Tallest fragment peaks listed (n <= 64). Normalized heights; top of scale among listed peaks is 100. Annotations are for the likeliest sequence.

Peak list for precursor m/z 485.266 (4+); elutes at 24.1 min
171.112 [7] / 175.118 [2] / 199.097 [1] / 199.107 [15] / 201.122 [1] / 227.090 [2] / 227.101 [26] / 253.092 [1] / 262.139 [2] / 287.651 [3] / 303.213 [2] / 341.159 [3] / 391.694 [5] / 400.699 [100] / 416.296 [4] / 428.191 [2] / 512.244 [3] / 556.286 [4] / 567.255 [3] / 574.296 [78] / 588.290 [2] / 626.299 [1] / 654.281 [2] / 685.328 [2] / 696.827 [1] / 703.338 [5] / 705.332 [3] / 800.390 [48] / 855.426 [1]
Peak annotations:
- 175.118: y1
- 303.213: y2
- 341.159: b3-H2O
- 416.296: y3
- 512.244: b9 2+
- 626.299: b11 2+
- 705.332: b13 2+
Call: SDREVLEHGVETGIIKR
Est. probability: 0.90
Competing matches: none close
PTMs: none
Molecular formula: C82H140N26O28
Theoretical neutral mass: 1937.0330 Da
Matched intensity: 5%
Protein match: Cytochrome bc1 complex cytochrome b subunit (MSMEG_4263, A0R052)
Position in protein: 436-452
Order not shown by the fragments: S1-G9, V10-E11, T12-G13

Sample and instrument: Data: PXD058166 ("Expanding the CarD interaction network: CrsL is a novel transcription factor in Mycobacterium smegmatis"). The sample material stems from Mycolicibacterium smegmatis. Conditions of this sample: material: cells; genotype: CarD-FLAG; treatment: anhydrotetracycline induction; dose: 1 ng/mL anhydrotetracycline; time: stationary phase (24 h); medium: Middlebrook 7H9 with 0.2% glycerol and 0.05% Tween 80; extract: anti-FLAG immunoprecipitation eluate. The peptides come from proteins digested with trypsin. Fragmentation was carried out by HCD, with Orbitrap Fusion Lumos as the instrument.